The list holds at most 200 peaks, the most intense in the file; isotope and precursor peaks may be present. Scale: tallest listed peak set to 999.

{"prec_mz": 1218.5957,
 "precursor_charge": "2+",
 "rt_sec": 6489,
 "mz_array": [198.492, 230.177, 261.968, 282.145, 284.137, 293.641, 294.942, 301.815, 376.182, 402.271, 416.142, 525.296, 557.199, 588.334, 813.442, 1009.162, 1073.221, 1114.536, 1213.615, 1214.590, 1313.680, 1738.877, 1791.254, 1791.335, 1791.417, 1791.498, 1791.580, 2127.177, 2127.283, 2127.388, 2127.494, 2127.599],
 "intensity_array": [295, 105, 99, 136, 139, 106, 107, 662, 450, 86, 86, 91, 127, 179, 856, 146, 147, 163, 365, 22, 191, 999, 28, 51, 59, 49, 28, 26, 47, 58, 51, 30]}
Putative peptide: DGENPWPSQLVVDWPQLVGDGK
Assignment confidence: strong, 90%
Mods: none; Elemental formula: C110H162N28O35; Calculated monoisotopic mass: 2435.1757 Da; Precursor mass error: +0.5 ppm; Backbone bonds with an ion: 6 of 21; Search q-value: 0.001; Residues the ladder does not order: D1-N4, P5-V11, D13-W14, P15-Q16, L17-V18, G19-K22
Peak annotations: 376.182 y4, 416.142 b4, 588.334 y6, 813.442 y8, 1114.536 y10, 1213.615 y11

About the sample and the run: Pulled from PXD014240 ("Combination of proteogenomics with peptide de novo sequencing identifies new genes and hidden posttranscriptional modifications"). In terms of species, the sample is from Sordaria macrospora. Sample details: strain: R19027 (wild type); genotype: wild type; genome: PRJNA391581; material: mycelium; time: 7 days; medium: BMM liquid medium; method: trypsin digestion, pH 8. For digestion, trypsin was used.